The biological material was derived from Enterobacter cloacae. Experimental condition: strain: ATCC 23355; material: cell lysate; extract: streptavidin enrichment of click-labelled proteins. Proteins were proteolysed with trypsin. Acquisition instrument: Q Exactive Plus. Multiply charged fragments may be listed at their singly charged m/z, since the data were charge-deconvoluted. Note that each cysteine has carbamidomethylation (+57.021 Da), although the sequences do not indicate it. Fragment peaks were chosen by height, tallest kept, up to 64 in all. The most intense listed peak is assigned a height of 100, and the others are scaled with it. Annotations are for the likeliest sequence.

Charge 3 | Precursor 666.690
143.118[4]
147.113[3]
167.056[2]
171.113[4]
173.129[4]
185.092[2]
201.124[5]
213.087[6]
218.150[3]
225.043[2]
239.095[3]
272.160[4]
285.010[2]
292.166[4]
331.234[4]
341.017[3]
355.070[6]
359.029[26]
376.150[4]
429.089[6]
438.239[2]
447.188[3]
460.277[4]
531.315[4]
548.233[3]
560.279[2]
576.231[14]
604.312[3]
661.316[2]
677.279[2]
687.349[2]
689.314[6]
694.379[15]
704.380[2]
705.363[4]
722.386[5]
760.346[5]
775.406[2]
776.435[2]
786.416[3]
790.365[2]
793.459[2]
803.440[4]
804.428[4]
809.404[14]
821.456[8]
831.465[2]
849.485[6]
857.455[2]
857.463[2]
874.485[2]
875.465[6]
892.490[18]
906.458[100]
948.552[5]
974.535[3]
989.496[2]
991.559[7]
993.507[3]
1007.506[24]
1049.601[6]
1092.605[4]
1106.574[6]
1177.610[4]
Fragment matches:
- y1, 147.11
- y2, 218.15
- y3, 331.23
- y4, 460.28
- y5, 531.32
- y6, 694.38
- y7, 809.40
- y8, 906.46
- y9, 1007.51
- y10, 1106.57
- y11, 1177.61
- b2, 292.17
- b6, 722.39
- b7, 821.46
- b8, 892.49
- b9, 991.56
- b10, 1092.61
- y2-17, 201.12
- y9-18, 989.50
- b5-17, 604.31
- b6-18, 704.38
- b6-17, 705.36
- b7-18, 803.44
- b7-17, 804.43
- b8-18, 874.49
- b8-17, 875.47
- b8-17^2+, 438.24
- b9-17, 974.54
- a7, 793.46
- int. VA-28, 143.12
- int. VA, 171.11
- int. PD-28, 185.09
- int. PD, 213.09
- int. TVA, 272.16
- int. PDY, 376.15
- int. PDYA, 447.19
- int. PDYAE, 576.23
- int. PDYAEI, 689.31
Match: YKGTK[Carbamyl]TVAVTPDYAEIAK
Conf.: fairly high, 85%
Other possibilities: something unlisted (very low, 15%)
Intensity explained: 75% | Precursor neutral mass: 1997.048 Da